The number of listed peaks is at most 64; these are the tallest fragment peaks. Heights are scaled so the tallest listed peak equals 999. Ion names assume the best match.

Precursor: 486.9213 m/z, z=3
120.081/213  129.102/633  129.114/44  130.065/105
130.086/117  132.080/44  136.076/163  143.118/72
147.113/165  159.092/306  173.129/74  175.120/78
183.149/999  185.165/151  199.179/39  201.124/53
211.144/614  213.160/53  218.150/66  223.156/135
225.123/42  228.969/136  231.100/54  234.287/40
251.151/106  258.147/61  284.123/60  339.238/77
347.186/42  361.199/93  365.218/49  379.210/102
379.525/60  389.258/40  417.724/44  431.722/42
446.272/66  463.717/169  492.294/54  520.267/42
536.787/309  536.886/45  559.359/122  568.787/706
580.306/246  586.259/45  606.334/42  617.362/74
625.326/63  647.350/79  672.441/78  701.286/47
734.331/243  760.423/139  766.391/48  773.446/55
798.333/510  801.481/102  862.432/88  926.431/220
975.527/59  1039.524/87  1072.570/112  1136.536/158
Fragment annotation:
120.081	F immonium
129.102	y1-H2O
130.086	y1-NH3
147.113	y1
159.092	W immonium
201.124	y2-NH3
218.150	y2
223.156	a2
225.123	y4-NH3++
251.151	b2
347.186	b6++
361.199	b3-H2O
365.218	y3
379.210	b3
431.722	b7-NH3++
492.294	b4
580.306	y6
606.334	b5
766.391	y7
862.432	b7-NH3
Top hit: HIQLNSWGGTFAK - 99%
PTMs: none
Error: +0.4 ppm
Explained intensity: 29%
Backbone bonds with an ion: 9 of 12
Observed mass: 1457.742 Da
Residues whose order the peaks leave open: H1-I2, G8-T10
Apparently also in the isolation window: IPLPLKPDM[Oxidation]YEK (3+), giving b2 211.144, y4 586.259, y5 701.286, y6 798.333, y7 926.431

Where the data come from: Sample details: organism: Metallosphaera javensis; material: whole cells; treatment: none (host monoculture). The protein sample was treated with trypsin for digestion. Fragmentation was carried out by HCD, with Orbitrap Exploris 480 as the instrument.